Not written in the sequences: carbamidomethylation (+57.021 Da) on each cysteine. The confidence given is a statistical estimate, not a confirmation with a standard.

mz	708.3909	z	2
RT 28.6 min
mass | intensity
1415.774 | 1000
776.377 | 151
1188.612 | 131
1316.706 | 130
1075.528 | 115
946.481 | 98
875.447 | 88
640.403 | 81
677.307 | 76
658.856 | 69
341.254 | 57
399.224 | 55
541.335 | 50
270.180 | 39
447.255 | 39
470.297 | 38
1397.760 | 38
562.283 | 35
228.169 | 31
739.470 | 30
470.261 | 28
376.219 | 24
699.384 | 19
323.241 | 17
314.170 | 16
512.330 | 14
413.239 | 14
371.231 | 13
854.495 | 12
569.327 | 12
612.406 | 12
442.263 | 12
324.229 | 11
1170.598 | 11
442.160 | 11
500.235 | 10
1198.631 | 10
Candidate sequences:
1. VKLEAVVDDASAAK (0.99)
Mods: none | Monoisotopic mass: 1414.7668 Da | Error: +0.3 ppm | Intensity explained: 96% | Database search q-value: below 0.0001 | Protein: Nitrogen regulatory protein P-II (glnK, A0A0H3C7U8) | Protein positions: 59-72 | Precursor neutral mass: 1414.767 Da
Explained peaks:
228.169 → b2
270.180 → AVV internal
314.170 → LEA internal
323.241 → b3-H2O
324.229 → b3-NH3
341.254 → b3
371.231 → KLE internal
376.219 → y4
399.224 → EAVV internal
413.239 → LEAV internal
442.263 → KLEA internal
447.255 → y5
470.297 → b4
541.335 → b5
562.283 → y6
612.406 → a6
640.403 → b6
658.856 → y13 2+
677.307 → y7
699.384 → precursor-H2O 2+
739.470 → b7
776.377 → y8
854.495 → b8
875.447 → y9
946.481 → y10
1075.528 → y11
1170.598 → y12-H2O
1188.612 → y12
1198.631 → b12
1316.706 → y13
1415.774 → precursor

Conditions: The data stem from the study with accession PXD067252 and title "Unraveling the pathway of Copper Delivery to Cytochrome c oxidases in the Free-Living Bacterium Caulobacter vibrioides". Organism of origin: Caulobacter vibrioides NA1000. Enzyme used for proteolysis: trypsin. Mass spectrometer used: timsTOF Pro.